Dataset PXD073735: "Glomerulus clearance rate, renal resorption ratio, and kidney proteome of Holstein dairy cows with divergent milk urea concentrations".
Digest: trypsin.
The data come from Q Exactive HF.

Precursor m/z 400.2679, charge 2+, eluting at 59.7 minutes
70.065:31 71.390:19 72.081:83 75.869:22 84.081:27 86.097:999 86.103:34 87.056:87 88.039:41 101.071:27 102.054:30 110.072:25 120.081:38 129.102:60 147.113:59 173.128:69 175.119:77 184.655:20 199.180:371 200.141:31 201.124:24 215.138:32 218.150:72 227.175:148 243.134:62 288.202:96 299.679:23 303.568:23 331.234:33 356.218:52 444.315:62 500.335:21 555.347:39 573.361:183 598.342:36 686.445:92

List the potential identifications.
  LLELLAK (confidence 0.85)
  LLELIAK (confidence 0.15)
These differ only by I and L, which have the same mass.

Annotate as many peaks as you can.
86.097	immonium L/I
199.180	a2
573.361	y5
227.175	b2
686.445	y6
218.150	y2
444.315	y4
243.134	LE internal
129.102	y1-H2O
147.113	y1
356.218	b3
555.347	y5-H2O
331.234	y3
215.138	LE-CO internal
200.141	y2-H2O
102.054	immonium E
84.081	immonium K-NH3
201.124	y2-NH3

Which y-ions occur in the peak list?
y1, y2, y3, y4, y5 and y6.

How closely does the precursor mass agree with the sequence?
From the calculated m/z, 400.2680, an error of -0.3 ppm follows.

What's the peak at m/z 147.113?
The ion y1 gives the peak at m/z 147.113; it corresponds to the last residue (K), charge 1+.